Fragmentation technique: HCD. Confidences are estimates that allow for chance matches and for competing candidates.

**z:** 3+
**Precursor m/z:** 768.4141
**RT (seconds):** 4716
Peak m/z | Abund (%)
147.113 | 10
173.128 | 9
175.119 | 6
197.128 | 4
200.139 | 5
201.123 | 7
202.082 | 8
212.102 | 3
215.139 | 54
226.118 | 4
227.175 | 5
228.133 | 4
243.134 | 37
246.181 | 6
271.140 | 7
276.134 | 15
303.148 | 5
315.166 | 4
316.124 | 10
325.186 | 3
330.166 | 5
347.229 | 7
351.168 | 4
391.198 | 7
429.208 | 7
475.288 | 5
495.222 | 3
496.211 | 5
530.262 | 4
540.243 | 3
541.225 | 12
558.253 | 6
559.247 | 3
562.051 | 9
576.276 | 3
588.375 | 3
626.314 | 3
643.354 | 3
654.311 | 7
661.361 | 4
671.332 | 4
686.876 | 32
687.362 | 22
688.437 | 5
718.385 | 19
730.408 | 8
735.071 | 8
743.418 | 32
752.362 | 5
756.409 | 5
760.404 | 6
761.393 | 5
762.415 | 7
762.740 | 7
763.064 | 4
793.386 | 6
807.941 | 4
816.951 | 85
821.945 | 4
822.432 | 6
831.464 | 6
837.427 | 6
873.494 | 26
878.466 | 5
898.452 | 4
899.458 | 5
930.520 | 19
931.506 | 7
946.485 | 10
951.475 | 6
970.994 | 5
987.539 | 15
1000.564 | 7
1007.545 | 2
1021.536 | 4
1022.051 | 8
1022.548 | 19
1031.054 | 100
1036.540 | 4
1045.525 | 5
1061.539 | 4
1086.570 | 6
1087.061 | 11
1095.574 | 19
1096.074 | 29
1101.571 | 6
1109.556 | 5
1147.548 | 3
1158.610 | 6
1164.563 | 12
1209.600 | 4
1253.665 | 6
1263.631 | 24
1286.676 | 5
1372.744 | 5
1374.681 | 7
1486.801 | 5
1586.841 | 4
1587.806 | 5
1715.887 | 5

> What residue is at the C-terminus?
Lysine (K).

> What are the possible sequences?
#1 LESNNIFISERPTDVLQTVK, 0.99

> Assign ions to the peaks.
147.113 (y1); 173.128 (int IS-CO); 200.139 (int NI-CO); 201.123 (int IS); 202.082 (int SN); 215.139 (a2); 228.133 (int NI); 243.134 (b2); 246.181 (y2); 316.124 (int SNN); 330.166 (b3); 347.229 (y3); 429.208 (int SNNI); 475.288 (y4); 540.243 (b5-H2O); 541.225 (b5-NH3); 558.253 (b5); 588.375 (y5); 643.354 (y11^2+); 654.311 (b6-NH3); 671.332 (b6); 686.876 (y12^2+); 743.418 (y13^2+); 762.415 (prec-H2O^3+); 762.740 (prec-NH3^3+); 807.941 (y14-H2O^2+); 816.951 (y14^2+); 873.494 (y15^2+); 930.520 (y16^2+); 987.539 (y17^2+); 1000.564 (y9); 1022.051 (y18-H2O^2+); 1022.548 (y18-NH3^2+); 1031.054 (y18^2+); 1086.570 (y19-H2O^2+); 1087.061 (y19-NH3^2+); 1095.574 (y19^2+); 1096.074 (y19^2+ isotope); 1372.744 (y12)

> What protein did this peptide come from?
Tubulin-specific chaperone E (TBCE, Q15813), residues 236 to 255.

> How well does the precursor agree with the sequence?
Referenced to the computed m/z of 768.4129, the error is +1.6 ppm.